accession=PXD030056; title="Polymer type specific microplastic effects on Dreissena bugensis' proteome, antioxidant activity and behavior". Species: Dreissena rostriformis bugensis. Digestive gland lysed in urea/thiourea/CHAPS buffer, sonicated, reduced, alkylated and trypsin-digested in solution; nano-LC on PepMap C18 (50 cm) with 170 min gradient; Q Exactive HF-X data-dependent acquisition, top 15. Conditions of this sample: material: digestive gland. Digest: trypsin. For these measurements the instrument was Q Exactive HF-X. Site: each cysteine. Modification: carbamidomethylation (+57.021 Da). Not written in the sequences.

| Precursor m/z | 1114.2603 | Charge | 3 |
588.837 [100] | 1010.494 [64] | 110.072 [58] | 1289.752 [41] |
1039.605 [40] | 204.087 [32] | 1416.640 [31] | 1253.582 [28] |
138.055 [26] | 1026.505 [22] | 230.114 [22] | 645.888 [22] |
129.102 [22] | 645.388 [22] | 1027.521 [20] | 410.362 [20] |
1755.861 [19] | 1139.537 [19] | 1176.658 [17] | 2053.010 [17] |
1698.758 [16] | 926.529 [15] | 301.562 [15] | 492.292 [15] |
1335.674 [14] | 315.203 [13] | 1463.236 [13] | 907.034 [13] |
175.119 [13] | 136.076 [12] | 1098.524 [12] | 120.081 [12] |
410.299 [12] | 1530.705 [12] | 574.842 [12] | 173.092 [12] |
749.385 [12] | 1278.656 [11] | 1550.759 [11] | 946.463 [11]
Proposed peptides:
- TAGLKDVQLIHIPTVGPALYNEPEYEGIFR (0.90)
Elemental formula: C154H238N38O45; Precursor error: +2.6 ppm; Matched intensity: 63%; Cleavages seen: 12 of 29; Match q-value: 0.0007; Protein: Acetyl-CoA hydrolase (DPMN_118906, A0A9D4JRH9); Measured neutral mass: 3339.759 Da
Marked peaks:
588.837 [100] b11^2 | 1010.494 [64] y8 | 110.072 [58] imm. H | 1289.752 [41] b12 |
1039.605 [40] b10 | 204.087 [32] ? | 1416.640 [31] y11 | 1253.582 [28] y10 |
138.055 [26] ? | 1026.505 [22] y18^2 | 230.114 [22] b3 | 645.888 [22] b12^2 M+1 |
129.102 [22] ? | 645.388 [22] b12^2 | 1027.521 [20] ? | 410.362 [20] ? |
1755.861 [19] ? | 1139.537 [19] y9 | 1176.658 [17] b11 | 2053.010 [17] ? |
1698.758 [16] ? | 926.529 [15] b9 | 301.562 [15] ? | 492.292 [15] y4 |
1335.674 [14] ? | 315.203 [13] ? | 1463.236 [13] ? | 907.034 [13] ? |
175.119 [13] y1 | 136.076 [12] imm. Y | 1098.524 [12] ? | 120.081 [12] imm. F |
410.299 [12] ? | 1530.705 [12] ? | 574.842 [12] ? | 173.092 [12] b2 |
749.385 [12] ? | 1278.656 [11] ? | 1550.759 [11] ? | 946.463 [11] ?